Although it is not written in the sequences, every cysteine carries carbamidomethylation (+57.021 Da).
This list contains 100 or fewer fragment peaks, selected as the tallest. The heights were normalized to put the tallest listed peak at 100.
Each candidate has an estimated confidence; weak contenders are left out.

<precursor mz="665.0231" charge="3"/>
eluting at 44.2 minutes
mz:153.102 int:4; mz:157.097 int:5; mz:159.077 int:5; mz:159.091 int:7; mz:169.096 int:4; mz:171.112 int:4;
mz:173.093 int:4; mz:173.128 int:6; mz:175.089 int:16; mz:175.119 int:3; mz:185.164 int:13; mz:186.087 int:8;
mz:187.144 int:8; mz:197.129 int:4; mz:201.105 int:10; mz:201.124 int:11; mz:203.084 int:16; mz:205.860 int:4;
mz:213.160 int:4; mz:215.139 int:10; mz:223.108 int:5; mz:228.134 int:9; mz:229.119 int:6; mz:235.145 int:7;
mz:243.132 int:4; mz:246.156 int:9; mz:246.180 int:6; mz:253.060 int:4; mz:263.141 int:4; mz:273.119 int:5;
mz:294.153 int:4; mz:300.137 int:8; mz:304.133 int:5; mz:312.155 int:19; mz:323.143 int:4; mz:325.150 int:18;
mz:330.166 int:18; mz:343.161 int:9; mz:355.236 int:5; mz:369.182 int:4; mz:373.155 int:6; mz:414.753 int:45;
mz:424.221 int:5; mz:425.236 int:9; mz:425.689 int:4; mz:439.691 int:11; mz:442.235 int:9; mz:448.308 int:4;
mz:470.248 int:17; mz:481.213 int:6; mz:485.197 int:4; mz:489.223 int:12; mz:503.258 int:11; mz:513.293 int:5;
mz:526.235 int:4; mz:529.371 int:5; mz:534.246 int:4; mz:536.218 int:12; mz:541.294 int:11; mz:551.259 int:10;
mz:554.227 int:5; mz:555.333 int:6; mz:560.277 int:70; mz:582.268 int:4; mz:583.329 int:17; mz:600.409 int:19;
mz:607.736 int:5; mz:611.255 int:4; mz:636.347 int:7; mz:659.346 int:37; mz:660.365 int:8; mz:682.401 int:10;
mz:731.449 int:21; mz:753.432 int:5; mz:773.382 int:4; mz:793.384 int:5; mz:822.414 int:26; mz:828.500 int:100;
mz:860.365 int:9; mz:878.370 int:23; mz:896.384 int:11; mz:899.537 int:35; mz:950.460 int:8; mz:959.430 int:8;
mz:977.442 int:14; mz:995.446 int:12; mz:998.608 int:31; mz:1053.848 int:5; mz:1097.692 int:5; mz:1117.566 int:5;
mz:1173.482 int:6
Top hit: MATSYPSGTVVAPMAGLLVK (prob. 99%)
Mods: none | Elemental formula: C89H149N21O26S2 | Calculated monoisotopic mass: 1992.0424 Da | Mass error: +2.5 ppm | Bonds covered: 11 of 19 | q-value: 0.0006 | Observed mass: 1992.047 Da
What each peak is: 246.180 -> y2 | 529.371 -> y5 | 600.409 -> y6 | 731.449 -> y7 | 828.500 -> y8 | 414.753 -> y8^2+ | 899.537 -> y9 | 998.608 -> y10 | 203.084 -> b2 | 304.133 -> b3 | 554.227 -> b5 | 896.384 -> b9 | 995.446 -> b10 | 373.155 -> b4-H2O | 536.218 -> b5-H2O | 878.370 -> b9-H2O | 977.442 -> b10-H2O | 175.089 -> a2 | 526.235 -> a5 | 659.346 -> precursor-NH3^3+ | 159.077 -> int. GT | 169.096 -> int. AP | 171.112 -> int. VA | 173.093 -> int. AT | 173.128 -> int. TV-CO | 185.164 -> int. LV-CO | 201.124 -> int. TV | 213.160 -> int. LV | 300.137 -> int. APM | 343.161 -> int. PSGT | 355.236 -> int. AGLL | 583.329 -> int. PMAGLL

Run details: Sample from Nicotiana benthamiana. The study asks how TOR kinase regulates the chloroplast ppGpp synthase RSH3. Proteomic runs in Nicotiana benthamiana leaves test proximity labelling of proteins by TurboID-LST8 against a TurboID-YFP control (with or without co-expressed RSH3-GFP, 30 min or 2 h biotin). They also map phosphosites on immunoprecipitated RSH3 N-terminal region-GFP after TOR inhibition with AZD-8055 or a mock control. Proteolytic enzyme: trypsin. How were the spectra acquired? On Q Exactive, using HCD.